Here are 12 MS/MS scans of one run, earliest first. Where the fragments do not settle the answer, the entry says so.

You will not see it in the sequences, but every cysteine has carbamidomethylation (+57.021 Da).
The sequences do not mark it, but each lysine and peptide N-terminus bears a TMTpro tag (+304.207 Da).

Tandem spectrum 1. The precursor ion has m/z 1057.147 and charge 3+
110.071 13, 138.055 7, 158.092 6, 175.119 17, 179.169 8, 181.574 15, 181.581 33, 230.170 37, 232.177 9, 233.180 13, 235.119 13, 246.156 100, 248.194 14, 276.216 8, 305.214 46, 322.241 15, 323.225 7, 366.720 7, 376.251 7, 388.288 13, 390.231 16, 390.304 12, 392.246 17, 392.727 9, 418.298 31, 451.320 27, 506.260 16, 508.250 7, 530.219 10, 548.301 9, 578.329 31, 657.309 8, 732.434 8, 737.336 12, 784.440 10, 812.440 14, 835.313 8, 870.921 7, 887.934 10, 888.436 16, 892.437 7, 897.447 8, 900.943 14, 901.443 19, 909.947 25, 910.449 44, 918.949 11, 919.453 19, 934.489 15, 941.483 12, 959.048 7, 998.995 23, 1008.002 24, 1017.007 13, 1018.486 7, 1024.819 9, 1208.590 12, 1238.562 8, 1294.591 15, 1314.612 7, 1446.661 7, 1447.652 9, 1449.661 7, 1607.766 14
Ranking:
1) LCPHEQEDADCSSES[Phospho]VKFDAR at M+1: 30%
2) LCPHEQEDADCSS[Phospho]ESVKFDAR at M+1: 30%
3) LCPHEQEDADCS[Phospho]SESVKFDAR at M+1: 30%
The site of the modification is ambiguous.
Species: Mus musculus | Precursor neutral mass: 3168.419 Da (M+1 peak)
Fragment matches for the leading candidate: 110.071 is imm H | 158.092 is y1-NH3 | 175.119 is y1 | 246.156 is y2 | 305.214 is cleaved tag | 390.304 is a1 | 418.298 is b1 | 508.250 is y4 | 578.329 is b2 | 657.309 is b8^2 | 784.440 is a4 | 812.440 is b4 | 941.483 is b5

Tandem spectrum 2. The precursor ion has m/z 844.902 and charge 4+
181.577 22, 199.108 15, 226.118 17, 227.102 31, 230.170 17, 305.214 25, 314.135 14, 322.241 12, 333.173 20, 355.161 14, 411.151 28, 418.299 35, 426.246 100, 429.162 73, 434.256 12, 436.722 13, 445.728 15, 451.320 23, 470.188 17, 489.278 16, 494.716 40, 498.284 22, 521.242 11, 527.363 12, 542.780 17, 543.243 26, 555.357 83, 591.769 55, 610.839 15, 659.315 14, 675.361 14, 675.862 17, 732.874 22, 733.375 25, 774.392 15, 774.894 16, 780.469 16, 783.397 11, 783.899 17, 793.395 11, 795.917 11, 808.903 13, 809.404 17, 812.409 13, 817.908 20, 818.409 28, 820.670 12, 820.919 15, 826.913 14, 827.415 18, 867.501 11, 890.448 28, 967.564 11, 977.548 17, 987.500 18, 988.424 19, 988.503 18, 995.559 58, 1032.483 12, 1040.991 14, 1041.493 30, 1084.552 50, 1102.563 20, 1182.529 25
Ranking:
1) IHPQSQPQEDTSPESDIPPPPNSS[Phospho]PPGR at M+1: 85%
2) IHPQSQPQEDTSPESDIPPPPNS[Phospho]SPPGR at M+1: 15%
The site of the modification is ambiguous.
Modified residues: phosphorylation on S24 | Species: Mus musculus | Precursor neutral mass: 3375.579 Da (M+1 peak)
Fragment matches for the leading candidate: 199.108 is int. PE-CO | 226.118 is int. PQ | 227.102 is int. PE | 305.214 is cleaved tag | 314.135 is int. SPE | 355.161 is int. PQE | 418.299 is b1 | 426.246 is y4 | 429.162 is int. PESD | 434.256 is b5^2 | 445.728 is y9-H3PO4^2 | 470.188 is int. PQED | 489.278 is b6-H2O^2 | 494.716 is y9^2 | 498.284 is b6^2 | 527.363 is a2 | 542.780 is y11-H3PO4^2 | 543.243 is y10^2 | 555.357 is b2 | 591.769 is y11^2 | 610.839 is b8^2 | 675.361 is b9^2 | 675.862 is b9^2+i | 732.874 is b10^2 | 733.375 is b10^2+i | 774.392 is b11-H2O^2 | 774.894 is b11-H2O^2+i | 780.469 is b4 | 783.397 is b11^2 | 783.899 is b11^2+i | 793.395 is y8-H3PO4 | 817.908 is b12-H2O^2 | 818.409 is b12-H2O^2+i | 826.913 is b12^2 | 827.415 is b12^2+i | 867.501 is b5 | 890.448 is y9-H3PO4 | 967.564 is a6 | 977.548 is b6-H2O | 987.500 is y10-H3PO4 | 988.424 is y9 | 988.503 is y10-H3PO4+i | 995.559 is b6 | 1032.483 is b16-NH3^2 | 1040.991 is b16^2 | 1041.493 is b16^2+i | 1084.552 is y11-H3PO4 | 1182.529 is y11

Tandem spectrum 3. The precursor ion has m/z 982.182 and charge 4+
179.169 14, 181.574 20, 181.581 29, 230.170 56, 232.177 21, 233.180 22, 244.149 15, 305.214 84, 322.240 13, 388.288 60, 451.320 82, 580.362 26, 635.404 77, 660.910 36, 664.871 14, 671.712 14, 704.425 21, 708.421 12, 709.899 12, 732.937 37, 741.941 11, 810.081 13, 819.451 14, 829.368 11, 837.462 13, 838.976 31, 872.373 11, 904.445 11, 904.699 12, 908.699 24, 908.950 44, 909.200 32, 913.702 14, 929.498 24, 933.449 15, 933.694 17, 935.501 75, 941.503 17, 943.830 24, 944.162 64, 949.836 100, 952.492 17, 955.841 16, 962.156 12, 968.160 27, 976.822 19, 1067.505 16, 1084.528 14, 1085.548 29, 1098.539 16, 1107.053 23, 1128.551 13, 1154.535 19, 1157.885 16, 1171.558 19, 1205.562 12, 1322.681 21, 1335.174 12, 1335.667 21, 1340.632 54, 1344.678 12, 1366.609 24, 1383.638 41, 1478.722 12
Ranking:
1) KGFEEEHKDS[Phospho]DDDS[Phospho]S[Phospho]DDEQEK: 80%
Precursor neutral mass: 3924.699 Da
Fragment matches: 305.214 is cleaved tag | 451.320 is y1 | 580.362 is y2 | 664.871 is b6^2 | 671.712 is b9^3 | 708.421 is y3 | 819.451 is y4-H2O | 837.462 is y4 | 952.492 is y5

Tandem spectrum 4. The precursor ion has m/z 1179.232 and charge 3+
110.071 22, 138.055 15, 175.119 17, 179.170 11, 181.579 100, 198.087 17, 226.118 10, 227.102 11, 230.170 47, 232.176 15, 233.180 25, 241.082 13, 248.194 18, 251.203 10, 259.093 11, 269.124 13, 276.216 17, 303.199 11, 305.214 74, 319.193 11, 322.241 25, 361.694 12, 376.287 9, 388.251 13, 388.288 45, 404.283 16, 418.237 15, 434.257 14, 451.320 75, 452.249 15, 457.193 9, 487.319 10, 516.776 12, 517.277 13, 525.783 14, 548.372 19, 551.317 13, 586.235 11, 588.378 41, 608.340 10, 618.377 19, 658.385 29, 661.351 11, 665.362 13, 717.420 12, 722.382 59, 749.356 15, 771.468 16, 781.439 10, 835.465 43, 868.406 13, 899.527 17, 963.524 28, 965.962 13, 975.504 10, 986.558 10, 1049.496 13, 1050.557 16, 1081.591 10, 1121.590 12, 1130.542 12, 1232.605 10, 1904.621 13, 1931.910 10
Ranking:
1) M[Oxidation]VGGGLQSAQASVPTEEELSS[Phospho]TEEEHK at M+1: 35%
2) M[Oxidation]VGGGLQSAQASVPTEEELS[Phospho]STEEEHK at M+1: 30%
3) M[Oxidation]VGGGLQSAQASVPTEEELSST[Phospho]EEEHK at M+1: 30%
The site of the modification is ambiguous.
Species: Mus musculus | Precursor neutral mass: 3534.674 Da (M+1 peak)
Fragment matches for the leading candidate: 110.071 is imm H | 305.214 is cleaved tag | 451.320 is y1 | 452.249 is b1 | 457.193 is int. PTEE | 487.319 is b2-CH4SO | 551.317 is b2 | 586.235 is int. PTEEE | 588.378 is y2 | 608.340 is b3 | 658.385 is b5-CH4SO | 665.362 is b4 | 717.420 is y3 | 722.382 is b5 | 771.468 is b6-CH4SO | 835.465 is b6 | 899.527 is b7-CH4SO | 963.524 is b7 | 965.962 is y14-H3PO4^2 | 975.504 is y5 | 986.558 is b8-CH4SO | 1050.557 is b8 | 1121.590 is b9

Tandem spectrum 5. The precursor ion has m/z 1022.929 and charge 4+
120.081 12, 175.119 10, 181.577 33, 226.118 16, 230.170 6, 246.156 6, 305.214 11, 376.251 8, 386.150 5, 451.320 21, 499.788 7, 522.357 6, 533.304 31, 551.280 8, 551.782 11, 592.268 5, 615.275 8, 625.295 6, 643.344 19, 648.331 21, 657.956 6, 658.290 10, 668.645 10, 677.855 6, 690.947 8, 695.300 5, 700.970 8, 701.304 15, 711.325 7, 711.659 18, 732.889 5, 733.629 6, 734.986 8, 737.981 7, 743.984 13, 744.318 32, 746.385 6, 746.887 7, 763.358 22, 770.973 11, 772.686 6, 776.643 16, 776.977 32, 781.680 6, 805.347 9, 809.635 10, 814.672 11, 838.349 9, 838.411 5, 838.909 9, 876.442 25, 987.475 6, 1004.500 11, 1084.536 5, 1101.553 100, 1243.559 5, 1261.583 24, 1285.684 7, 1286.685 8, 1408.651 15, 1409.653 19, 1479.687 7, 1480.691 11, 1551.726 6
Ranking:
1) ALHSERATDS[Phospho]HS[Phospho]DS[Phospho]EEELAAFCPQLDDSTVAR: 98%
Modified residues: phosphorylation on S10, phosphorylation on S12 and phosphorylation on S14 | Species: Mus musculus | Precursor neutral mass: 4087.687 Da
Fragment matches: 120.081 is imm F | 175.119 is y1 | 226.118 is int. PQ | 246.156 is y2 | 305.214 is cleaved tag | 376.251 is b1 | 386.150 is int. CPQ | 499.788 is b6^2 | 533.304 is y5 | 551.280 is y10^2 | 643.344 is b9^2 | 648.331 is y6 | 677.855 is b10-H3PO4^2 | 746.385 is b11-H3PO4^2 | 746.887 is b11-H3PO4^2+i | 763.358 is y7 | 876.442 is y8 | 987.475 is y9-NH3 | 1004.500 is y9 | 1084.536 is y10-NH3 | 1101.553 is y10 | 1261.583 is y11 | 1285.684 is b9 | 1286.685 is b9+i | 1408.651 is y12 | 1409.653 is y12+i | 1479.687 is y13 | 1480.691 is y13+i

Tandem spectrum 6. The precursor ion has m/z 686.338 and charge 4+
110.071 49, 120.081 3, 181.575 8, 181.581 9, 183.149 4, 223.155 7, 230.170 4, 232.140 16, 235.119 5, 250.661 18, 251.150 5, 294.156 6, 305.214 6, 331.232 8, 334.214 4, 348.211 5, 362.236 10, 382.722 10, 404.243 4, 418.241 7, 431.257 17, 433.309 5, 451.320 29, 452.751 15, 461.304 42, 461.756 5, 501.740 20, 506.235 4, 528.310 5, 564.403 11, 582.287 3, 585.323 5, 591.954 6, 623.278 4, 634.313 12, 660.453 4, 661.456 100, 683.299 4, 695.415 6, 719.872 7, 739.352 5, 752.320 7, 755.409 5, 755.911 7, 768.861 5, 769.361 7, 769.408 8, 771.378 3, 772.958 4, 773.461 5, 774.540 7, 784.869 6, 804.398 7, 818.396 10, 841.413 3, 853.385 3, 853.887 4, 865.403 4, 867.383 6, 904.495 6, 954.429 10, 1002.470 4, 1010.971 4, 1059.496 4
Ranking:
1) GVPHS[Phospho]AS[Phospho]PVS[Phospho]PDGVHIPLK: 99%
Modified residues: phosphorylation on S5, phosphorylation on S7 and phosphorylation on S10 | Species: Mus musculus | Precursor neutral mass: 2741.323 Da
Fragment matches: 110.071 is imm H | 223.155 is int. HI-CO | 235.119 is int. PH | 251.150 is int. HI | 294.156 is int. GVH | 305.214 is cleaved tag | 331.232 is y3^2 | 348.211 is b4^2 | 362.236 is b1 | 382.722 is b5-H3PO4^2 | 418.241 is b6-H3PO4^2 | 433.309 is a2 | 451.320 is y1 | 461.304 is b2 | 501.740 is b7-H3PO4^2 | 506.235 is int. PDGVH | 564.403 is y2 | 661.456 is y3 | 695.415 is b4 | 772.958 is y12-H3PO4^2 | 773.461 is y12-H3PO4^2+i | 774.540 is y4 | 867.383 is b14-H3PO4^2 | 1002.470 is b7-H3PO4

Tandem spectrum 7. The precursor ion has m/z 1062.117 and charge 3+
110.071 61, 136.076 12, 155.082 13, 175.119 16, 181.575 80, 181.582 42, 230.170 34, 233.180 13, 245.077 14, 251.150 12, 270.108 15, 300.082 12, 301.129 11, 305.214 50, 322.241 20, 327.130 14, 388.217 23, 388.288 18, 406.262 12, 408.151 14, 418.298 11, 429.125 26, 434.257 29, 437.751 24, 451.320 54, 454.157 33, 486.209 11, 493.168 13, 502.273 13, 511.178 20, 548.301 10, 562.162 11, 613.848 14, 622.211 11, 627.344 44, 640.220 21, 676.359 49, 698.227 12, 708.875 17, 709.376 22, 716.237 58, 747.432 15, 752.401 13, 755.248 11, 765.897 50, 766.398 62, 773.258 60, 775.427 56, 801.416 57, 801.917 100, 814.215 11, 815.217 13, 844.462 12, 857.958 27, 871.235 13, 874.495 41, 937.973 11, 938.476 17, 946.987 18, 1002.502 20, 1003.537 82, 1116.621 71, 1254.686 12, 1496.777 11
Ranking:
1) ENQVVELHYNAICQYM[Oxidation]GPGDS[Phospho]DED at M+1: 95%
Modified residues: oxidation on M16 and phosphorylation on S21 | Species: Mus musculus | Precursor neutral mass: 3183.329 Da (M+1 peak)
Fragment matches: 110.071 is imm H | 136.076 is imm Y | 155.082 is int. GP | 245.077 is y2-H2O | 251.150 is int. LH | 270.108 is int. PGD | 301.129 is int. HY | 305.214 is cleaved tag | 327.130 is int. GPGD | 406.262 is a1 | 434.257 is b1 | 486.209 is int. HYNA | 548.301 is b2 | 562.162 is y5-H3PO4 | 627.344 is b8^2 | 676.359 is b3 | 708.875 is b9^2 | 709.376 is b9^2+i | 716.237 is y7-H3PO4 | 747.432 is a4 | 765.897 is b10^2 | 766.398 is b10^2+i | 773.258 is y8-H3PO4 | 775.427 is b4 | 801.416 is b11^2 | 801.917 is b11^2+i | 814.215 is y7 | 815.217 is y7+i | 857.958 is b12^2 | 871.235 is y8 | 874.495 is b5 | 937.973 is b13^2 | 938.476 is b13^2+i | 1003.537 is b6 | 1116.621 is b7

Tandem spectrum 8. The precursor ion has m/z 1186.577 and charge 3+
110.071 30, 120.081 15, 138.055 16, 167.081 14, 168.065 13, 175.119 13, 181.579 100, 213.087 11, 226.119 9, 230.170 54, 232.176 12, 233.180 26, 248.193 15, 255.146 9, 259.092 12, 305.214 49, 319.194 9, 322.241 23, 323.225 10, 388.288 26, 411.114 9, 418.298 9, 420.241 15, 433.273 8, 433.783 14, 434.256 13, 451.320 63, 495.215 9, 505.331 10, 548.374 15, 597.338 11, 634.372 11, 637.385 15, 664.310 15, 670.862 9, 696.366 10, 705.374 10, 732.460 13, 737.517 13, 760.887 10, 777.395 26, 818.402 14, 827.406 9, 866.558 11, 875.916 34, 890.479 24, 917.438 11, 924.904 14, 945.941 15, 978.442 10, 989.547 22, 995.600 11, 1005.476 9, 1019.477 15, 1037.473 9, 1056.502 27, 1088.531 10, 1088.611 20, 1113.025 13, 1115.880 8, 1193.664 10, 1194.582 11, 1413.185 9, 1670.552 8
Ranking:
1) DEDILVVVQNTQDTAHIS[Phospho]PTDEDGEK at M+1: 70%
2) DEDILVVVQNT[Phospho]QDTAHISPTDEDGEK at M+1: 10%
3) DEDILVVVQNTQDT[Phospho]AHISPTDEDGEK at M+1: 10%
The site of the modification is ambiguous.
Species: Mus musculus | Precursor neutral mass: 3556.709 Da (M+1 peak)
Fragment matches for the leading candidate: 110.071 is imm H | 305.214 is cleaved tag | 319.194 is y3^2 | 420.241 is b1 | 451.320 is y1 | 637.385 is y3 | 664.310 is b3 | 777.395 is b4 | 890.479 is b5 | 989.547 is b6 | 1088.611 is b7 | 1194.582 is y8

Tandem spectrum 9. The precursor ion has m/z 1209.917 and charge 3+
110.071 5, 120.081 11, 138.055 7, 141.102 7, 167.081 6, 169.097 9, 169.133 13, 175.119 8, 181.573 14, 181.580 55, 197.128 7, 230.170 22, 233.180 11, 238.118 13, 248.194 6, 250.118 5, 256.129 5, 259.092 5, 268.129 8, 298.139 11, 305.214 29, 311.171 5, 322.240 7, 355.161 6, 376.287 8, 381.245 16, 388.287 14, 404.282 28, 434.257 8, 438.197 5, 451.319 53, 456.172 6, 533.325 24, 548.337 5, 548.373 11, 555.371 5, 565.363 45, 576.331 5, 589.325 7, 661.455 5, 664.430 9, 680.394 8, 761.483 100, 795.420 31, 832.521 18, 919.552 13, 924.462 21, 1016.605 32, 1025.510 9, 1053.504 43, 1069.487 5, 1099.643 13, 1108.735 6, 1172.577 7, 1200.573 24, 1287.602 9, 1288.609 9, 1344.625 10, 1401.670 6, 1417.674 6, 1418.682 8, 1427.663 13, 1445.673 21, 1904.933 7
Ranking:
1) VEFDEEFSGTPAEGTGEETLT[Phospho]PSAPVNK at M+1: 95%
Modified residues: phosphorylation on T21 | Species: Mus musculus | Precursor neutral mass: 3626.729 Da (M+1 peak)
Fragment matches: 120.081 is imm F | 141.102 is int. PA-CO | 169.097 is int. PA | 169.133 is int. PV-CO | 197.128 is int. PV | 238.118 is int. GTP-H2O | 256.129 is int. GTP | 259.092 is int. EE | 298.139 is int. PAE | 305.214 is cleaved tag | 311.171 is int. PVN | 355.161 is int. PAEG | 376.287 is a1 | 381.245 is y4^2 | 404.282 is b1 | 451.319 is y1 | 533.325 is b2 | 548.337 is y2-NH3 | 565.363 is y2 | 664.430 is y3 | 680.394 is b3 | 761.483 is y4 | 795.420 is b4 | 832.521 is y5 | 919.552 is y6 | 924.462 is b5 | 1016.605 is y7 | 1025.510 is a6 | 1053.504 is b6 | 1099.643 is y8-H3PO4 | 1172.577 is a7 | 1200.573 is b7 | 1287.602 is b8 | 1288.609 is b8+i | 1344.625 is b9 | 1417.674 is a10 | 1418.682 is a10+i | 1427.663 is b10-H2O | 1445.673 is b10

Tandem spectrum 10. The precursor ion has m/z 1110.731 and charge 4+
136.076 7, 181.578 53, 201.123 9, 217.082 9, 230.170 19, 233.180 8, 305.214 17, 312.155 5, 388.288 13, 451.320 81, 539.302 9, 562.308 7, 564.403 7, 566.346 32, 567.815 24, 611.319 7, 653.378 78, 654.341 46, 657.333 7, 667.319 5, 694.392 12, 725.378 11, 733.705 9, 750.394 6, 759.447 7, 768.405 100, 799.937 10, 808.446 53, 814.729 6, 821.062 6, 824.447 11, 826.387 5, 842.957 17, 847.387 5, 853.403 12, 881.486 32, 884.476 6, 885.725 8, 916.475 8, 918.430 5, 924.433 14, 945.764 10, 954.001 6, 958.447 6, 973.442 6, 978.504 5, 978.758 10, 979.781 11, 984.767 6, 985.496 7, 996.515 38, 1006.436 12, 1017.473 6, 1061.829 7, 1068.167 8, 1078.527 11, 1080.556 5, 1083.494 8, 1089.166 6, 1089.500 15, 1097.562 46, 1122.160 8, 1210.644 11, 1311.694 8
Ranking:
1) SFDAVGPRPRLDS[Phospho]M[Oxidation]S[Phospho]S[Phospho]VEEDDYDTLTDIDSDK: 40%
2) SFDAVGPRPRLDS[Phospho]M[Oxidation]SS[Phospho]VEEDDY[Phospho]DTLTDIDSDK: 25%
3) SFDAVGPRPRLDS[Phospho]M[Oxidation]S[Phospho]SVEEDDY[Phospho]DTLTDIDSDK: 20%
The site of the modification is ambiguous.
Species: Mus musculus | Precursor neutral mass: 4438.895 Da
Fragment matches for the leading candidate: 136.076 is imm Y | 217.082 is int. DT | 305.214 is cleaved tag | 451.320 is y1 | 539.302 is b12^3 | 566.346 is y2 | 567.815 is b8^2 | 653.378 is y3 | 654.341 is b3 | 694.392 is b10^2 | 725.378 is b4 | 750.394 is y4-H2O | 768.405 is y4 | 799.937 is b12-NH3^2 | 808.446 is b12^2 | 824.447 is b5 | 842.957 is b13-H3PO4^2 | 916.475 is b14-H3PO4^2 | 996.515 is y6 | 1097.562 is y7 | 1210.644 is y8 | 1311.694 is y9

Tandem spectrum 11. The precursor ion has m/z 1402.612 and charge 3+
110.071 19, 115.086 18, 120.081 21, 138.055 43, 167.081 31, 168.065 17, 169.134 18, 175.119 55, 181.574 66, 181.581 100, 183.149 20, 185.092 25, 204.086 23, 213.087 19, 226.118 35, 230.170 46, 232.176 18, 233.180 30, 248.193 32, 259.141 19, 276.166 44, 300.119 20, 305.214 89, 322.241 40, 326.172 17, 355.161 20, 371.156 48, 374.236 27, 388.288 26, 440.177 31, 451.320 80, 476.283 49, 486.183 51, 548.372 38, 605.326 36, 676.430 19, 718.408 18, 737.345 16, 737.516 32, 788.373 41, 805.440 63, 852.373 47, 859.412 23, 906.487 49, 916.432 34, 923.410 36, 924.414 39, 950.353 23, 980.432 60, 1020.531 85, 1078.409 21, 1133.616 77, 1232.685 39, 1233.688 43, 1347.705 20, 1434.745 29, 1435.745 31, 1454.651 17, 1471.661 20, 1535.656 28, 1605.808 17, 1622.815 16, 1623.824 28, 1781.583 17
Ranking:
1) S[Phospho]M[Oxidation]SEDAGPQESNPSADDFTSESTSDVLNTSLETVTR at M+1: 60%
2) SM[Oxidation]S[Phospho]EDAGPQESNPSADDFTSESTSDVLNTSLETVTR at M+1: 40%
The site of the modification is ambiguous.
Species: Mus musculus | Precursor neutral mass: 4204.814 Da (M+1 peak)
Fragment matches for the leading candidate: 120.081 is imm F | 175.119 is y1 | 226.118 is int. AGP | 259.141 is y2-NH3 | 276.166 is y2 | 305.214 is cleaved tag | 355.161 is int. PQE | 371.156 is int. PSAD | 476.283 is y4 | 486.183 is int. PSADD | 605.326 is y5 | 718.408 is y6 | 737.345 is b4-H3PO4 | 805.440 is y7 | 852.373 is b5-H3PO4 | 906.487 is y8 | 923.410 is b6-H3PO4 | 924.414 is b6-H3PO4+i | 950.353 is b5 | 980.432 is b7-H3PO4 | 1020.531 is y9 | 1078.409 is b7 | 1133.616 is y10 | 1232.685 is y11 | 1233.688 is y11+i | 1347.705 is y12 | 1434.745 is y13 | 1435.745 is y13+i | 1535.656 is b12-H3PO4 | 1605.808 is y15-NH3 | 1622.815 is y15 | 1623.824 is y15+i

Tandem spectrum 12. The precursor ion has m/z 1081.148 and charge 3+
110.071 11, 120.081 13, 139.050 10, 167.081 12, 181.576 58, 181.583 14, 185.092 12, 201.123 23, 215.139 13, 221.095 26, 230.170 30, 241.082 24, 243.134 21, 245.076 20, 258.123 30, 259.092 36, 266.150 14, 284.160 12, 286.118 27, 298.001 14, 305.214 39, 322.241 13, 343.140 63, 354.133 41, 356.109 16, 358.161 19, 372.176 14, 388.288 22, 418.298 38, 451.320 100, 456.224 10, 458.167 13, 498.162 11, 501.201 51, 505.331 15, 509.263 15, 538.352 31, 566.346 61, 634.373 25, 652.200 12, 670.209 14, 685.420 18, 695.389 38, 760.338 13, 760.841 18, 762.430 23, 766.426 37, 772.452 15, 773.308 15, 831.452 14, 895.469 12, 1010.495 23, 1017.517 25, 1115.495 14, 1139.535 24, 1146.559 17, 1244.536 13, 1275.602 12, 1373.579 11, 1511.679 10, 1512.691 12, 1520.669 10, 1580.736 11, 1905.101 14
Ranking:
1) LSEQS[Phospho]GEEEEDLEEIEDEAEDK at M+1: 99%
Modified residues: phosphorylation on S5 | Species: Mus musculus | Precursor neutral mass: 3240.422 Da (M+1 peak)
Fragment matches: 305.214 is cleaved tag | 358.161 is int. EDL | 372.176 is int. LEE | 418.298 is b1 | 451.320 is y1 | 505.331 is b2 | 566.346 is y2 | 634.373 is b3 | 695.389 is y3 | 762.430 is b4 | 766.426 is y4 | 831.452 is b5-H3PO4 | 895.469 is y5 | 1010.495 is y6 | 1017.517 is b7-H3PO4 | 1115.495 is b7 | 1139.535 is y7 | 1146.559 is b8-H3PO4 | 1244.536 is b8 | 1275.602 is b9-H3PO4 | 1373.579 is b9

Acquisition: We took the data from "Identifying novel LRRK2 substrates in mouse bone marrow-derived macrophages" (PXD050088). Taxon: Mus musculus. Sample conditions: material: bone marrow-derived macrophages. The sample was digested using trypsin. Note that the data were acquired on Orbitrap Eclipse with HCD fragmentation.